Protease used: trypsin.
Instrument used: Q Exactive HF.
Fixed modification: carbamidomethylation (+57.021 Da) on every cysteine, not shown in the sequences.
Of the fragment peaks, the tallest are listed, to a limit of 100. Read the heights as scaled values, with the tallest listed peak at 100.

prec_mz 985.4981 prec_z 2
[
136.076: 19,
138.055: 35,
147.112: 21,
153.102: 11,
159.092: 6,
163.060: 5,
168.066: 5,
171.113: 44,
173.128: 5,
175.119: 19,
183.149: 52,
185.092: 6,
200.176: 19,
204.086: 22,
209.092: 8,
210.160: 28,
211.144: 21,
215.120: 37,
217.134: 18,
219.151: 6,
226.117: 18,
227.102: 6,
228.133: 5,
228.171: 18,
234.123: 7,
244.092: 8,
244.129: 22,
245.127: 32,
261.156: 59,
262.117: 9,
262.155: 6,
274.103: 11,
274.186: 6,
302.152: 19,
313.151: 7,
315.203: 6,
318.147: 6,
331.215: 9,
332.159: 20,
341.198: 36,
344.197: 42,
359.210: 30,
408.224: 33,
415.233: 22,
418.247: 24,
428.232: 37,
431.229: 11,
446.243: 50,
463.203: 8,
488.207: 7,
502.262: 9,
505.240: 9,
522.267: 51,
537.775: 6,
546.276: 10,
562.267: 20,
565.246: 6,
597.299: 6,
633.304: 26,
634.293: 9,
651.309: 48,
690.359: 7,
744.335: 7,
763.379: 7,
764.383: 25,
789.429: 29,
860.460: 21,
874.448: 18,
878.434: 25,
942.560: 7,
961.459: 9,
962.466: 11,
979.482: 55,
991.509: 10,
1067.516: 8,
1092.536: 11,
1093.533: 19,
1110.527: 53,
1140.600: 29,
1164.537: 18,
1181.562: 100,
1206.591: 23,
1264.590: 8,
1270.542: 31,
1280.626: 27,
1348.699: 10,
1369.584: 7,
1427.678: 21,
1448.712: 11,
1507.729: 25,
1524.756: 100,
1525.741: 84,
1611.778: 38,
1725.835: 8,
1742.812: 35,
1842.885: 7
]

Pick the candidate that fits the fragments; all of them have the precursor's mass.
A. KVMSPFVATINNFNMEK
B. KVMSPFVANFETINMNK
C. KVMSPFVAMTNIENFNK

It is C, KVMSPFVAMTNIENFNK. b and y ions matched to peaks: 15 for A, 15 for B and 24 for C.

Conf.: almost certain, 99%
Explained peaks: y10 = 1181.562, y13 = 1524.756, y2 = 261.156, y8 = 979.482, y9 = 1110.527, y4 = 522.267, b4 = 446.243, y5 = 651.309, int VA = 171.113, int PFV = 344.197, y14 = 1611.778, b4-H2O = 428.232, b3-H2O = 341.198, y15 = 1742.812, y3 = 408.224, int PF = 245.127, b3 = 359.210, b7 = 789.429, b2-H2O = 210.160, y11 = 1280.626, y5-H2O = 633.304, y13-NH3 = 1507.729, y7 = 878.434, y6 = 764.383, a4 = 418.247, b11 = 1206.591, int PFVA = 415.233, y2-NH3 = 244.129, y1 = 147.112, b2-NH3 = 211.144, b8 = 860.460, y12 = 1427.678, int SPF = 332.159, a2 = 200.176, int VAM = 302.152, b2 = 228.171, y10-NH3 = 1164.537, int PF-CO = 217.134, b13 = 1448.712, y8-NH3 = 962.466, int SPFV = 431.229, b9 = 991.509, int PFVAM = 546.276, y8-H2O = 961.459, a3 = 331.215, y4-NH3 = 505.240, int NF = 262.117, int MSPF = 463.203, int EN = 244.092, b6 = 690.359, int NF-CO = 234.123, int SP = 185.092, b10-H2O^2 = 537.775, int VMS = 318.147, int NI = 228.133